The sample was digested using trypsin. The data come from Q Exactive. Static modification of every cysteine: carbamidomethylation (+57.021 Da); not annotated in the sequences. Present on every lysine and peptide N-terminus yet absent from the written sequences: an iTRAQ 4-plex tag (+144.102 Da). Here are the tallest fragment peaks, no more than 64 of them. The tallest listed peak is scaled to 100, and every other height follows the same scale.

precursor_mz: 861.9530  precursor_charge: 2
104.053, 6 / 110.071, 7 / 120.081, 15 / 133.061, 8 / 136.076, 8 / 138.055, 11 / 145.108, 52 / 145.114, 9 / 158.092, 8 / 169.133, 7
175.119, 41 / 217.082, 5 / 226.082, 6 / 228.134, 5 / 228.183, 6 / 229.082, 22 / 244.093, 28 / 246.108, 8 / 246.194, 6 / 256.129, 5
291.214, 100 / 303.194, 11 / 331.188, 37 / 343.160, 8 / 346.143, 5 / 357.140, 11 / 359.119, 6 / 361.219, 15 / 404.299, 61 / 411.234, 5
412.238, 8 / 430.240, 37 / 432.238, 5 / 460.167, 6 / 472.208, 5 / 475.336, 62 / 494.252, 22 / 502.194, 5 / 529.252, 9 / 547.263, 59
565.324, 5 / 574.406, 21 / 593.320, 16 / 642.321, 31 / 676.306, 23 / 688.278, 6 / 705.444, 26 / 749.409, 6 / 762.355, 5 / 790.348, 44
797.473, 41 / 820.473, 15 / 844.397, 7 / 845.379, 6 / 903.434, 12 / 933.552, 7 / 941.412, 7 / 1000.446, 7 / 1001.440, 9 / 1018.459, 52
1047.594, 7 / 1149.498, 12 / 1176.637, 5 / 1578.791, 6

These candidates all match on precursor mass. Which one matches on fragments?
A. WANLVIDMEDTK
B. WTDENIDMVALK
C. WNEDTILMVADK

Option B.

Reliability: 99%
Annotated peaks: 104.053 -> Imm-M, 145.108 -> cleaved tag, 217.082 -> int(TD), 226.082 -> int(EN-18), 228.134 -> int(NI), 244.093 -> int(EN), 291.214 -> y1, 303.194 -> a1, 331.188 -> b1, 343.160 -> int(NID), 346.143 -> int(DMV), 359.119 -> int(DEN), 404.299 -> y2, 432.238 -> b2, 460.167 -> int(TDEN), 475.336 -> y3, 529.252 -> b3-18, 547.263 -> b3, 574.406 -> y4, 676.306 -> b4, 705.444 -> y5, 762.355 -> a5, 790.348 -> b5, 820.473 -> y6, 903.434 -> b6, 933.552 -> y7, 1000.446 -> b7-18, 1001.440 -> b7-17, 1018.459 -> b7, 1047.594 -> y8, 1149.498 -> b8, 1176.637 -> y9